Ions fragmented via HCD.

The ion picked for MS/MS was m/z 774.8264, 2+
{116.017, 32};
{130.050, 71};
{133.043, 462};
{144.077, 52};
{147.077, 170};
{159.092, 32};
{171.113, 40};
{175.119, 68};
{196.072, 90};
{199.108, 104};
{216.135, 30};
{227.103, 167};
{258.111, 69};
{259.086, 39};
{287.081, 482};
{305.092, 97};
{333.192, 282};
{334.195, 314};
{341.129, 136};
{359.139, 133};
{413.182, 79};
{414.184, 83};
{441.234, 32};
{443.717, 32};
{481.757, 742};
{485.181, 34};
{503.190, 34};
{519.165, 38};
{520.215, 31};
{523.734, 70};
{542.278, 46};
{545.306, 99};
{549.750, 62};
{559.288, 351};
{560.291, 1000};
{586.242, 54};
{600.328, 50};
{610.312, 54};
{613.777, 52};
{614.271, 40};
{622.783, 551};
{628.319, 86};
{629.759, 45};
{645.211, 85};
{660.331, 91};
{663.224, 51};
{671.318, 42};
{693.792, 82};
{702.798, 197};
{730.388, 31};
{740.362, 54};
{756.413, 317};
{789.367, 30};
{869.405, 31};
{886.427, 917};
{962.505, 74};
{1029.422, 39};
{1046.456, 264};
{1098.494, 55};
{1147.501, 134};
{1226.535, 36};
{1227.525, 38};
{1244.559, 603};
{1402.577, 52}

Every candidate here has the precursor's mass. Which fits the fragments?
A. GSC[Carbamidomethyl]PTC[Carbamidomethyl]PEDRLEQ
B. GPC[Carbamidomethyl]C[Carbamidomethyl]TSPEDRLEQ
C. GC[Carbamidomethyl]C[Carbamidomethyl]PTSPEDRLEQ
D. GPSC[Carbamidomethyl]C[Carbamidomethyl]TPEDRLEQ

A, that is, GSC[Carbamidomethyl]PTC[Carbamidomethyl]PEDRLEQ. Matched b and y ions: 16 for A, 8 for B, 8 for C and 9 for D.

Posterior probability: 0.99
Peak labels:
886.427  y7
1244.559  y10
622.783  y10++
287.081  b3-H2O
133.043  immonium C(cam)
1046.456  y8
702.798  y11++
147.077  y1
227.103  int(PE)
341.129  int(C[Carbamidomethyl]PT-H2O)
1147.501  y9
359.139  int(C[Carbamidomethyl]PT)
199.108  int(PT)
545.306  y4
305.092  b3
660.331  y5
645.211  b6-H2O
693.792  y11-H2O++
130.050  y1-NH3
523.734  y8++
258.111  y2-H2O
740.362  int(PEDRLE)
613.777  y10-H2O++
1402.577  b12
663.224  b6
614.271  y10-NH3++
171.113  int(PT-CO)
1029.422  y8-NH3
519.165  int(C[Carbamidomethyl]PTC[Carbamidomethyl])
1227.525  y10-NH3
503.190  b5
485.181  b5-H2O
443.717  y7++
869.405  y7-NH3
789.367  y6